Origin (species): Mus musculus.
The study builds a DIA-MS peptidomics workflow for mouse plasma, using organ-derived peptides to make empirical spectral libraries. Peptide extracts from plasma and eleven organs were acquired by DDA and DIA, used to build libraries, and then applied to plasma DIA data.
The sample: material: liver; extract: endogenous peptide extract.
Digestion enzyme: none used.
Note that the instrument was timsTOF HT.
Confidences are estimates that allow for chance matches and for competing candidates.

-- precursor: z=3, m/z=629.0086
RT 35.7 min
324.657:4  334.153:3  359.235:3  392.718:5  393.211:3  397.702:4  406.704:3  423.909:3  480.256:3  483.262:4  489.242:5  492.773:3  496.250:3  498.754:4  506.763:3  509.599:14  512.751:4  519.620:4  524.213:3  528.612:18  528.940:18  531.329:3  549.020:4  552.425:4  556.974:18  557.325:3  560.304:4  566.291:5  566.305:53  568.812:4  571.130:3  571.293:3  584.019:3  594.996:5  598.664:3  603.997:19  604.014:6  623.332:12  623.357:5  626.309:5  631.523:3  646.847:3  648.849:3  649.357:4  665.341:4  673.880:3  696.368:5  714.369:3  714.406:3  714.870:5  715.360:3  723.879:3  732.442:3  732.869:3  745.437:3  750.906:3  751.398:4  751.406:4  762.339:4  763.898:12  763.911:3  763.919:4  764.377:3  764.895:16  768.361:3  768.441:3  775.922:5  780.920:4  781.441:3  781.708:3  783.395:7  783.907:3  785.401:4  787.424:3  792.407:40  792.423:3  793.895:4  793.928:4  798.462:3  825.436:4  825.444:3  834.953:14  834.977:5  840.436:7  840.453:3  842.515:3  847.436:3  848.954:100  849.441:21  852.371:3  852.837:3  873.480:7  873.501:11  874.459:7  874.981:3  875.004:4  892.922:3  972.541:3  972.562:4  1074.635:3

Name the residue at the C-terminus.
Glycine (G).

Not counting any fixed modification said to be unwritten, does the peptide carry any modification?
No, there is none to report.

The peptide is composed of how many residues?
Its length is 17 residues.

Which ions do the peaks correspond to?
359.24 is y4; 745.44 is y7; 873.50 is y8; 972.56 is y9; 480.26 is b4; 665.34 is b6; 406.70 is b7++; 506.76 is b9++; 648.85 is b11++; 714.37 is b12++; 763.90 is b13++; 792.41 is b14++; 848.95 is b15++; 334.15 is b3-H2O; 324.66 is b6-NH3++; 397.70 is b7-H2O++; 783.40 is b14-H2O++; 783.91 is b14-NH3++; 840.44 is b15-NH3++; 623.33 is p-NH3+++; 649.36 is b11++ M+1; 714.87 is b12++ M+1

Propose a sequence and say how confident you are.
HVDKANFTVQRMVGLLG (confidence 99%)